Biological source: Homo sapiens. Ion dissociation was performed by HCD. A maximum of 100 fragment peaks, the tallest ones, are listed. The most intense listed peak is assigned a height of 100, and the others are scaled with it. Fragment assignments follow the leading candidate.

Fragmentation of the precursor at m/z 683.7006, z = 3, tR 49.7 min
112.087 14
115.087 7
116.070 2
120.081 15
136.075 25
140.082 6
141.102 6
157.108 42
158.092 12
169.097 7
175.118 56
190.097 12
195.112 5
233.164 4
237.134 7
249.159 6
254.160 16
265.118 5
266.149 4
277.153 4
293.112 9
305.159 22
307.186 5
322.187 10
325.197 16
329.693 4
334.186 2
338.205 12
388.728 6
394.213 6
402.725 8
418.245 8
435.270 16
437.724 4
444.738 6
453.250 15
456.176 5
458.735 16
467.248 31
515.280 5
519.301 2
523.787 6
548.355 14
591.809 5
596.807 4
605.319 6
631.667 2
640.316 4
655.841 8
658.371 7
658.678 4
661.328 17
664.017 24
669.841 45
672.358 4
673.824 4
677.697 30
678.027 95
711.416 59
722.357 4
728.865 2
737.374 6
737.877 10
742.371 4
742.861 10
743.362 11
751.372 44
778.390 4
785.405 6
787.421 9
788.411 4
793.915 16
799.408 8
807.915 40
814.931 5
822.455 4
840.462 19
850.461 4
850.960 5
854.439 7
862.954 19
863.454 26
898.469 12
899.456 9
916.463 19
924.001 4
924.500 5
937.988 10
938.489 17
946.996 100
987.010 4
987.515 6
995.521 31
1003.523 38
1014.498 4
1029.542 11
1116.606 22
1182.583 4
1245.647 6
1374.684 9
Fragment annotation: {"946.996": "y15 2+", "678.027": "prec-NH3 3+", "711.416": "y5", "175.118": "y1", "669.841": "b11 2+", "751.372": "b12 2+", "157.108": "y1-H2O", "807.915": "b13 2+", "1003.523": "y7", "467.248": "b8 2+", "677.697": "prec-H2O 3+", "863.454": "y13 2+ isotope", "136.075": "Imm-Y", "305.159": "y2-NH3", "1116.606": "y8", "916.463": "b8-NH3", "840.462": "y6", "862.954": "y13 2+", "938.489": "y15-NH3 2+", "661.328": "b11-NH3 2+", "254.160": "b2", "458.735": "b8-NH3 2+", "435.270": "y3", "325.197": "b3", "120.081": "Imm-F", "548.355": "y4", "112.087": "Imm-R-NH3", "338.205": "b6 2+", "158.092": "y1-NH3", "898.469": "y14 2+", "743.362": "b12-NH3 2+ isotope", "1029.542": "b9-NH3", "742.861": "b12-NH3 2+", "937.988": "b15 2+", "322.187": "y2", "293.112": "internal YE", "787.421": "b7-NH3", "1374.684": "y10", "402.725": "b7 2+", "418.245": "y3-NH3", "799.408": "b13-NH3 2+", "658.371": "b6-NH3", "854.439": "y13-NH3 2+", "237.134": "b2-NH3", "169.097": "internal PA", "141.102": "internal PA-CO", "523.787": "b9 2+", "1245.647": "y9", "249.159": "internal IY-CO", "605.319": "b10 2+", "394.213": "b7-NH3 2+", "307.186": "b3-H2O", "195.112": "internal PP", "265.118": "internal YE-CO", "456.176": "internal YEY", "515.280": "b9-NH3 2+", "742.371": "b12-H2O 2+", "329.693": "b6-NH3 2+", "266.149": "internal PAP", "822.455": "y6-H2O", "596.807": "b10-NH3 2+", "277.153": "internal IY", "519.301": "b5", "631.667": "y15 3+"}
Match: RPAPPREEIYEYIIFR (very high, 99%)
Mods: none
Precursor error: -2.1 ppm
Matched intensity: 82%
Backbone bonds with an ion: 14 of 15
Species: Homo sapiens
Order not fixed by the main ion series: none